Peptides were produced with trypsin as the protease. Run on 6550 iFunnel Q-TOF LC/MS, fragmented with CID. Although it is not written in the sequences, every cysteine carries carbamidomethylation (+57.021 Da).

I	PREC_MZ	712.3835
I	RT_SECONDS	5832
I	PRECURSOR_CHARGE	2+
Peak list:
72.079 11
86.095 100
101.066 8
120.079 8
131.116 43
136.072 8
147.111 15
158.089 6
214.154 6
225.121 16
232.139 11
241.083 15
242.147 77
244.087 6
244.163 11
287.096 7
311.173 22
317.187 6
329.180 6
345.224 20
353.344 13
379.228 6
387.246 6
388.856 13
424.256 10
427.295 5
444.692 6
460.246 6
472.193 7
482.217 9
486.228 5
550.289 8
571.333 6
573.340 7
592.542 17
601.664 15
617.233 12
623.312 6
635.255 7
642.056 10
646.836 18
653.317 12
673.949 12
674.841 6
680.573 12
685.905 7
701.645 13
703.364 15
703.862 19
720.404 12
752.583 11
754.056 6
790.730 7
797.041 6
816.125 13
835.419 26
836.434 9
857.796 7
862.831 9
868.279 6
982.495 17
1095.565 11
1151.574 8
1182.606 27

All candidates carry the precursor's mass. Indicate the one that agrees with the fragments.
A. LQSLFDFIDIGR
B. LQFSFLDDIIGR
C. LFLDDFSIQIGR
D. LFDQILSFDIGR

A.

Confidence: 99%
Fragment assignments:
86.10	Imm-L/I
120.08	Imm-F
158.09	y1-NH3
214.15	a2
225.12	b2-NH3
232.14	y2
242.15	b2
311.17	b3-H2O
329.18	b3
345.22	y3
424.26	b4-H2O
460.25	y4
571.33	b5-H2O
573.34	y5
646.84	y11-H2O++
703.36	precursor-H2O++
703.86	precursor-NH3++
720.40	y6
835.42	y7
982.50	y8
1095.57	y9
1182.61	y10